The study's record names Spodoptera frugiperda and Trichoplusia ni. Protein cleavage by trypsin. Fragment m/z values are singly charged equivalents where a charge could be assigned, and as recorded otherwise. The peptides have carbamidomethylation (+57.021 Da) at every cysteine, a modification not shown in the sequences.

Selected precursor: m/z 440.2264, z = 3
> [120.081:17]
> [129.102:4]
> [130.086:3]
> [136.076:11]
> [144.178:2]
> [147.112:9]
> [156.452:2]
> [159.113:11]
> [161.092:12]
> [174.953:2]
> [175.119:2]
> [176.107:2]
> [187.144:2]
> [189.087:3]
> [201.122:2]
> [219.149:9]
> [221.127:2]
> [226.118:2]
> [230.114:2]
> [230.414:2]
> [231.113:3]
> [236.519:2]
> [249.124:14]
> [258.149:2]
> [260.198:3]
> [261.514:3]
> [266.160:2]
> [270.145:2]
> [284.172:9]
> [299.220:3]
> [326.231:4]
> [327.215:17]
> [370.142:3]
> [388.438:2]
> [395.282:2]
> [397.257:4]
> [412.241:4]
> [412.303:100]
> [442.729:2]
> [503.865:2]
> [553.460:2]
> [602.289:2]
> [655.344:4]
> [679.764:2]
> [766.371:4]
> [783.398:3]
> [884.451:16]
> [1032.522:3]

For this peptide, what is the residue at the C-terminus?
Lysine, written K.

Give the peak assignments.
147.112 (y1 +K); 284.172 (y2 +H); 397.257 (y3 +L); 655.344 (y5 +EE); 783.398 (y6 +Q); 884.451 (y7 +T); 442.729 (y7 2+); 189.087 (b2 +TS); 129.102 (y1-H2O); 130.086 (y1-NH3); 266.160 (y2-H2O); 766.371 (y6-NH3); 270.145 (b3-H2O); 161.092 (a2); 120.081 (immonium F)

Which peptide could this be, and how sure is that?
TSVFTQEELHK
Probability correct: 0.99

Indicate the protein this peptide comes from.
LanC-like protein 3 homolog (LOC113502979, A0A7E5WIP1, Trichoplusia ni), residues 196 to 206.

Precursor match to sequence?
theoretical_mz=440.2261; error=+0.7 ppm.

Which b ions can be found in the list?
b2.

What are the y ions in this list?
y1, y2, y3, y5, y6 and y7.